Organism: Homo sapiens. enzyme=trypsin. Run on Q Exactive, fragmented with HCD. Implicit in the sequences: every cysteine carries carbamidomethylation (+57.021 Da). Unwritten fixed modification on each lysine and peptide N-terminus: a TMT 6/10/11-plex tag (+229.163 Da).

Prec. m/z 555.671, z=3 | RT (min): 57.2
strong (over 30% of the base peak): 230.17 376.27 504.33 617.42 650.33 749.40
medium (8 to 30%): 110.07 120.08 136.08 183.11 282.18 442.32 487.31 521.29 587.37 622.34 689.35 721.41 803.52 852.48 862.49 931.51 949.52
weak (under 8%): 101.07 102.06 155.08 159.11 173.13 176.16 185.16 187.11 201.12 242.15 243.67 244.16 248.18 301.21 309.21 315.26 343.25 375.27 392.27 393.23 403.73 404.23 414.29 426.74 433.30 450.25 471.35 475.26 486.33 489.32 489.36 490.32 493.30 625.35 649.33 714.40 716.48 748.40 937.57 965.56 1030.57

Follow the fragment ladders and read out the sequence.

Precursor (3+) at m/z 555.671: neutral mass 1663.991 Da.

Reading the y ions from the C-terminus, with water plus a proton (19.018) as the start:
y1 376.27: +357.25 = K(+229.16)
y2 504.33: +128.06 = Q
y3 617.42: +113.09 = L/I
y4 716.48: +99.06 = V
y5 803.52: +87.04 = S
Step from the final y ion to the whole peptide (MH+): 861.48 = a gap (residues unknown)

Here is the b series, read from the N-terminus and starting from a proton (1.007):
b1 393.23: +392.22 = Y with the terminal +229.16
b2 450.25: +57.02 = G
b3 521.29: +71.04 = A
b4 650.33: +129.04 = E
b5 749.40: +99.07 = V
b6 862.49: +113.09 = L/I
b7 949.52: +87.03 = S

YGAEVISVLQK matches; calculated mass 1663.991 Da. Telling L from I takes more than these masses.

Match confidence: 99%
Matched peaks: 650.33 (b4), 749.40 (b5), 376.27 (y1), 504.33 (y2), 617.42 (y3), 230.17 (tag ion), 931.51 (b7-H2O), 487.31 (y2-NH3), 521.29 (b3), 862.49 (b6), 803.52 (y5), 949.52 (b7), 183.11 (int IS-H2O), 622.34 (a4), 721.41 (a5), 136.08 (immonium Y), 159.11 (int SV-CO), 450.25 (b2), 716.48 (y4), 102.06 (immonium E), 244.16 (y2-NH3++), 201.12 (int IS), 187.11 (int SV), 486.33 (y2-H2O), 101.07 (immonium Q), 493.30 (a3), 1030.57 (b8-H2O), 393.23 (b1), 242.15 (int LQ), 173.13 (int IS-CO), 309.21 (y3++)